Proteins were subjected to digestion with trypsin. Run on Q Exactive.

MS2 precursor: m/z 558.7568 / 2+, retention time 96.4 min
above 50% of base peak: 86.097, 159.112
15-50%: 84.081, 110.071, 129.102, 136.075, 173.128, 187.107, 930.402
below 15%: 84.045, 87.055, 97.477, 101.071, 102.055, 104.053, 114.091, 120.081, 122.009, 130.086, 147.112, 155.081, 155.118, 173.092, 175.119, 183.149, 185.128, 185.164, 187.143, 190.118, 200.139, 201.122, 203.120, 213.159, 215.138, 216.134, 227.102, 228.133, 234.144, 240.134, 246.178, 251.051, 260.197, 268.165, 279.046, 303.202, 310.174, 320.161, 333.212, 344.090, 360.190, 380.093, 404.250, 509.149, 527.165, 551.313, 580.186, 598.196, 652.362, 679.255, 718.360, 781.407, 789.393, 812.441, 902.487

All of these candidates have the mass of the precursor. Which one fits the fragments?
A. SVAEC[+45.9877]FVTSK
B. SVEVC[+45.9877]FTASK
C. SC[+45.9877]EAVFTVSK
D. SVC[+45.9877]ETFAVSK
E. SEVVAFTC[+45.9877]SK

Result: D, SVC[+45.9877]ETFAVSK. The b and y ion matches total 4 for A, 4 for B, 3 for C, 9 for D and 2 for E.

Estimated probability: 99%
Peak identities: 147.112 (y(1) +K) | 234.144 (y(2) +S) | 333.212 (y(3) +V) | 404.250 (y(4) +A) | 551.313 (y(5) +F) | 652.362 (y(6) +T) | 781.407 (y(7) +E) | 930.402 (y(8) +C[+45.9877]) | 187.107 (b(2) +SV) | 129.102 (y(1)-18) | 130.086 (y(1)-17) | 216.134 (y(2)-18) | 159.112 (a(2)) | 251.051 (internal C[+45.9877]E-28) | 279.046 (internal C[+45.9877]E) | 320.161 (internal TFA) | 380.093 (internal C[+45.9877]ET) | 527.165 (internal C[+45.9877]ETF) | 84.045 (imm. E-18) | 84.081 (imm. K-17) | 102.055 (imm. E) | 120.081 (imm. F)